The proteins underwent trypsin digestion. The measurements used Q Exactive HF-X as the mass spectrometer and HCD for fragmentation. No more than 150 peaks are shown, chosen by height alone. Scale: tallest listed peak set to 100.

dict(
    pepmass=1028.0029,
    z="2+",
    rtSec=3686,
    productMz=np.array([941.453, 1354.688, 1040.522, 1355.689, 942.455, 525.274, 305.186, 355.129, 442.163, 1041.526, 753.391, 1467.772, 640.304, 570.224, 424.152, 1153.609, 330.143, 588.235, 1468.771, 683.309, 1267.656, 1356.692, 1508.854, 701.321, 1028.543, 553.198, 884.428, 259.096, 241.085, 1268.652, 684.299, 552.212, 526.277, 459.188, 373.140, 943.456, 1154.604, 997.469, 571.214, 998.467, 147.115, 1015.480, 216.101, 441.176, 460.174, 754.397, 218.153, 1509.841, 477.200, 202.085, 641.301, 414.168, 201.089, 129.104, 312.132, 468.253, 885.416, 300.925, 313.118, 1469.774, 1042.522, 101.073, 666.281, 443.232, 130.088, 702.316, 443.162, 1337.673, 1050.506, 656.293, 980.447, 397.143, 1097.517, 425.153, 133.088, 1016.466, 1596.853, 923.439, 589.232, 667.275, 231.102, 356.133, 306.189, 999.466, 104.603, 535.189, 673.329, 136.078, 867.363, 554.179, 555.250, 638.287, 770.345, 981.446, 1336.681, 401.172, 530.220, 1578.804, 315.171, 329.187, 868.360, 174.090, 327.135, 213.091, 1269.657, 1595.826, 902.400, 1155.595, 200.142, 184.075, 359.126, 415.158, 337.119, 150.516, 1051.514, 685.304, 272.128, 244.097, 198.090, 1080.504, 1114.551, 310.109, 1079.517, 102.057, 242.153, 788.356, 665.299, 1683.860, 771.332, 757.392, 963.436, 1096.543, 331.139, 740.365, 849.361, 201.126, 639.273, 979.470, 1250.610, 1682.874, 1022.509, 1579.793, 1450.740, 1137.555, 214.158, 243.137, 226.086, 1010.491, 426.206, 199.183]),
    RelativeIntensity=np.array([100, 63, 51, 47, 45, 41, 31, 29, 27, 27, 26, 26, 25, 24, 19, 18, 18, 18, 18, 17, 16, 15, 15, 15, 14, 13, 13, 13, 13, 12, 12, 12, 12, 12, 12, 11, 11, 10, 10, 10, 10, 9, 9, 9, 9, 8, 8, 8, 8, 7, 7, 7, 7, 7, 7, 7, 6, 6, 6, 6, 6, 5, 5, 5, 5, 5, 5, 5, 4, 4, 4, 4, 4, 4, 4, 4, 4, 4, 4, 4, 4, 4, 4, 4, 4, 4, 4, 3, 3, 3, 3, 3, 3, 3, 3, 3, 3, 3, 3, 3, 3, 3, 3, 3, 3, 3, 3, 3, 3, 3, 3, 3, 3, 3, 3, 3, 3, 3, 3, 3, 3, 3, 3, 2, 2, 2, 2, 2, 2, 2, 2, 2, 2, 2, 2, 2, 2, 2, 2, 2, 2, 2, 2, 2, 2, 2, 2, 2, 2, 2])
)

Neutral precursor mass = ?
Subtract 1.00728 from the m/z and multiply the result by 2: 2053.991 Da.

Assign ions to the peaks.
147.115 [y1+ +K], 218.153 [y2+ +A], 305.186 [y3+ +S], 468.253 [y4+ +Y], 525.274 [y5+ +G], 640.304 [y6+ +D], 753.391 [y7+ +L], 884.428 [y8+ +M], 941.453 [y9+ +G], 1040.522 [y10+ +V], 1153.609 [y11+ +L], 1267.656 [y12+ +N], 1354.688 [y13+ +S], 1467.772 [y14+ +I], 1595.826 [y15+ +Q], 1682.874 [y16+ +S], 259.096 [b2+ +EE], 373.140 [b3+ +N], 460.174 [b4+ +S], 588.235 [b5+ +Q], 701.321 [b6+ +I], 788.356 [b7+ +S], 902.400 [b8+ +N], 1015.480 [b9+ +L], 1114.551 [b10+ +V], 129.104 [y1-H2O+], 130.088 [y1-NH3+], 200.142 [y2-H2O+], 201.126 [y2-NH3+], 923.439 [y9-H2O+], 1022.509 [y10-H2O+], 1336.681 [y13-H2O+], 1450.740 [y14-NH3+], 1578.804 [y15-NH3+], 241.085 [b2-H2O+], 355.129 [b3-H2O+], 442.163 [b4-H2O+], 570.224 [b5-H2O+], 683.309 [b6-H2O+], 684.299 [b6-NH3+], 770.345 [b7-H2O+], 771.332 [b7-NH3+], 997.469 [b9-H2O+], 1096.543 [b10-H2O+], 1097.517 [b10-NH3+], 102.057 [a1+], 231.102 [a2+], 673.329 [a6+], 174.090 [int. NS-CO], 184.075 [int. NS-H2O], 198.090 [int. SQ-H2O], 202.085 [int. NS], 214.158 [int. QI-CO], 216.101 [int. SQ], 226.086 [int. EN-H2O], 242.153 [int. QI], 244.097 [int. EN], 312.132 [int. NSQ-H2O], 315.171 [int. ISN], 329.187 [int. SQI], 330.143 [int. NSQ], 443.232 [int. NSQI], 459.188 [int. ENSQ], 101.073 [Q immonium], 136.078 [Y immonium], 306.189 [y3+ M+1], 356.133 [b3-H2O+ M+1], 443.162 [b4-H2O+ M+1], 526.277 [y5+ M+1], 641.301 [y6+ M+1], 685.304 [b6-NH3+ M+1], 754.397 [y7+ M+1], 942.455 [y9+ M+1], 943.456 [y9+ M+2], 998.467 [b9-H2O+ M+1], 999.466 [b9-H2O+ M+2], 1041.526 [y10+ M+1], 1042.522 [y10+ M+2], 1154.604 [y11+ M+1], 1268.652 [y12+ M+1], 1269.657 [y12+ M+2], 1337.673 [y13-H2O+ M+1], 1355.689 [y13+ M+1], 1356.692 [y13+ M+2], 1468.771 [y14+ M+1], 1469.774 [y14+ M+2]

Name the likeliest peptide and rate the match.
1) EENSQISNLVGMLDGYSAK	0.99

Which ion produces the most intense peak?
Assignment for m/z 941.453: y9+, i.e. the last 9 residues (GMLDGYSAK), charge 1+.

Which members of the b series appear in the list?
b2, b3, b4, b5, b6, b7, b8, b9 and b10.

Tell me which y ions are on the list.
y1, y2, y3, y4, y5, y6, y7, y8, y9, y10, y11, y12, y13, y14, y15 and y16.

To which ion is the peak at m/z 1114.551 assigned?
m/z 1114.551 corresponds to b10+, i.e. the first 10 residues (EENSQISNLV), charge 1+.